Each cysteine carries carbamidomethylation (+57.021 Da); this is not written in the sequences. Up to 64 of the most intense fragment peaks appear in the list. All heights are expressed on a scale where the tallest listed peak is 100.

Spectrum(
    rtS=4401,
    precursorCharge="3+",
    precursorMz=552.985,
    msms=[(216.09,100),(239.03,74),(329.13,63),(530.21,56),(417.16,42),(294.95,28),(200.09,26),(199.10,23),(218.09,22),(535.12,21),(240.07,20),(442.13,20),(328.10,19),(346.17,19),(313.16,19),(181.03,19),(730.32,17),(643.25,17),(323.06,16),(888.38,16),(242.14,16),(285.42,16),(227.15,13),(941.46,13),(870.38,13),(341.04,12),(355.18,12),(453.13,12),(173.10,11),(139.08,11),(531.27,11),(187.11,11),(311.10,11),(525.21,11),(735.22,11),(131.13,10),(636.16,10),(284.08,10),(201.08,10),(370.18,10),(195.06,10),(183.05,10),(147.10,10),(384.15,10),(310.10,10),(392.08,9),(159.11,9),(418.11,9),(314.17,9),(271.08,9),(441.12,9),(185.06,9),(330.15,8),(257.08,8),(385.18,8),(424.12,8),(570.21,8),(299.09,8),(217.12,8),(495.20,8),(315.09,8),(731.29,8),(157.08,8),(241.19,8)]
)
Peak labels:
147.10,y1 +K
218.09,y2 +A
346.17,y3 +Q
417.16,y4 +A
530.21,y5 +L
643.25,y6 +I
730.32,y7 +S
888.38,y9 +GT
216.09,b2 +SQ
329.13,b3 +I
442.13,b4 +L
570.21,b5 +Q
200.09,y2-H2O
328.10,y3-H2O
311.10,b3-H2O
424.12,b4-H2O
418.11,y4 13C
531.27,y5 13C
731.29,y7 13C
Putative IDs:
1. SQILQQAGTSILAQAK	99%
Theoretical neutral mass: 1655.9206 Da
Intensity explained: 44%
Backbone bonds with an ion: 12 of 15
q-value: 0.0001
Observed mass: 1655.933 Da
Order not shown by the fragments: S1-Q2, Q6-A7, G8-T9

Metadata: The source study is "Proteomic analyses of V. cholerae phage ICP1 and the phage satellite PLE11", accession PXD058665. Organisms in this study: Vibrio cholerae O1 biovar El Tor str. N16961 and Vibrio phage ICP1_2006_E. Conditions of this sample: strain: ICP1_2006_Dha_E deltaCRISPR deltacas2-3; material: purified ICP1 virions; genotype: PLE-negative host; treatment: infection with ICP1_2006_Dha_E deltaCRISPR deltacas2-3 at MOI 2.5. Proteins were subjected to digestion with trypsin. Tandem mass spectra were obtained on Orbitrap Fusion Lumos by means of HCD fragmentation. Fragment masses are of low resolution, good to about 0.5 m/z.